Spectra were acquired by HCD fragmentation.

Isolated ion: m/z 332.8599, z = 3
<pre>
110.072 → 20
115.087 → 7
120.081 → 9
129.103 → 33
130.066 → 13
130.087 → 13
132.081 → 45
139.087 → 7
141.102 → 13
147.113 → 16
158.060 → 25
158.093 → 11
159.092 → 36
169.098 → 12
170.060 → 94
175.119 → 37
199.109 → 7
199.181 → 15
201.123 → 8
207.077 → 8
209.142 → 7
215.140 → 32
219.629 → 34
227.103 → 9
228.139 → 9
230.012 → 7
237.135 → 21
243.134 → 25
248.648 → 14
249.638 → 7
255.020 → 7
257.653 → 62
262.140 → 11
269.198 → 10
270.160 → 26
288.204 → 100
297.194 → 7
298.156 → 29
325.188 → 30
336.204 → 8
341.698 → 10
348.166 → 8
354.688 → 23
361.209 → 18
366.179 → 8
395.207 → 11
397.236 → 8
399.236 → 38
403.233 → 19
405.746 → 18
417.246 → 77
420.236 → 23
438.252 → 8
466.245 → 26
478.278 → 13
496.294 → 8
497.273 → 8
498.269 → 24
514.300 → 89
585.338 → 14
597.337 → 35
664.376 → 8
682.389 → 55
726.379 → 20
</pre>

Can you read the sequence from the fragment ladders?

The precursor sits at m/z 332.8599 with charge 3+, so the neutral mass is 995.558 Da.

Start at 19.018 (water plus a proton) and follow the y series from the C-terminus:
y1 175.119: +156.101 = R
y2 288.204: +113.085 = L/I
y3 417.246: +129.042 = E
y4 514.300: +97.054 = P
y5 585.338: +71.038 = A
y6 682.389: +97.051 = P
From the end of the y ladder to the whole peptide (MH+): 314.18 = a gap that could be K + W

So far the sequence reads {314.18}PAPELR, with masses in place of the unread parts. Each L may be isoleucine.

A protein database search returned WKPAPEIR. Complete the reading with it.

314.18 = WK (calculated 314.174)
The peptide's calculated mass is 995.555 Da.

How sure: 99%
Interpreted peaks: y1 +R at 175.12 | y2 +I at 288.20 | y3 +E at 417.25 | y4 +P at 514.30 | y4++ at 257.65 | y5 +A at 585.34 | y6 +P at 682.39 | y6++ at 341.70 | y7++ +K at 405.75 | b2++ +WK at 158.09 | y3-H2O at 399.24 | y4-H2O at 496.29 | y4-NH3 at 497.27 | y4-H2O++ at 248.65 | y6-H2O at 664.38 | y7-NH3++ at 397.24 | b2-NH3 at 298.16 | b3-NH3 at 395.21 | b4-NH3 at 466.25 | int PA-CO at 141.10 | int PA at 169.10 | int PE-CO at 199.11 | int EI-CO at 215.14 | int PE at 227.10 | int EI at 243.13 | int KPA at 297.19 | immonium W at 159.09